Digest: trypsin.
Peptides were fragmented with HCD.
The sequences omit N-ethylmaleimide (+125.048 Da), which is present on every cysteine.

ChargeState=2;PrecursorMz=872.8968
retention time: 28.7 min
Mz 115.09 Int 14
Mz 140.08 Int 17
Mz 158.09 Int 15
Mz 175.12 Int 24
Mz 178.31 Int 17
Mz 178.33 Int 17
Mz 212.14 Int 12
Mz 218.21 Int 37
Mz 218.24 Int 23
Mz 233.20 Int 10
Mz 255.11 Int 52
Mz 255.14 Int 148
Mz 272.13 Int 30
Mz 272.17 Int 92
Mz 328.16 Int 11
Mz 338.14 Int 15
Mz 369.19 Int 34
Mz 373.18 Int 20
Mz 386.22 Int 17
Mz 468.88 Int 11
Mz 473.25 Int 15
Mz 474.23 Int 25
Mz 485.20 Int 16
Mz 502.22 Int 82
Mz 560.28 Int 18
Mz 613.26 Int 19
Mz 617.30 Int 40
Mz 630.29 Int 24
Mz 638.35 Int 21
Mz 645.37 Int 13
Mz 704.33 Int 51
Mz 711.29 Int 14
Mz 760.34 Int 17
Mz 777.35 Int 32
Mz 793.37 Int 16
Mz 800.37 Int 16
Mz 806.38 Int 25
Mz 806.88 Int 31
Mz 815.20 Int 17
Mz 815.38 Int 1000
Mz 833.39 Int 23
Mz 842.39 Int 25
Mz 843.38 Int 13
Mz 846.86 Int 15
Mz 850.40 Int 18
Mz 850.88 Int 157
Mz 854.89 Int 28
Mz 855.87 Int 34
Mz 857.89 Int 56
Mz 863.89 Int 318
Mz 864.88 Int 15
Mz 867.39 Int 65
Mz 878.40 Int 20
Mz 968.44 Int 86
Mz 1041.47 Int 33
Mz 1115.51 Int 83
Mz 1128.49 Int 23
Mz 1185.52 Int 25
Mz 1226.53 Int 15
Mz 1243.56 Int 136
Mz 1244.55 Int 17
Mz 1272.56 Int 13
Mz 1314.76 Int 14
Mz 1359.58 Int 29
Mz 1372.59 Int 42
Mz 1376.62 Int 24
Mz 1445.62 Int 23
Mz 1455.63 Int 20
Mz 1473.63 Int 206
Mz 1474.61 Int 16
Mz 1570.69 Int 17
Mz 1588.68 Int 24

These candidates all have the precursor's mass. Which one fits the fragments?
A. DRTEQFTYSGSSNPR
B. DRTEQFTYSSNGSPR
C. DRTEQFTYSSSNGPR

Best fit: A
Compare the matched b and y ions: 26 for A, 20 for B and 20 for C.

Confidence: confident, 99%
Fragment ions: 815.38 = y14++, 863.89 = p-H2O++, 1473.63 = b13, 255.14 = y2-NH3, 1243.56 = y11, 272.17 = y2, 968.44 = y9, 1115.51 = y10, 502.22 = b4, 867.39 = y8, 255.11 = b2-NH3, 704.33 = y7, 1372.59 = y12, 617.30 = y6, 369.19 = y3-NH3, 1041.47 = b8, 777.35 = b6, 806.88 = y14-NH3++, 272.13 = b2, 1359.58 = b12, 806.38 = y14-H2O++, 1185.52 = b10, 474.23 = a4, 175.12 = y1, 630.29 = b5, 1128.49 = b9, 1455.63 = b13-H2O, 373.18 = b3, 878.40 = b7, 613.26 = b5-NH3, 560.28 = y5, 850.40 = a7, 386.22 = y3, 1244.55 = a11, 760.34 = b6-NH3, 1570.69 = b14, 485.20 = b4-NH3, 158.09 = y1-NH3, 473.25 = y4, 1226.53 = y11-NH3, 1272.56 = b11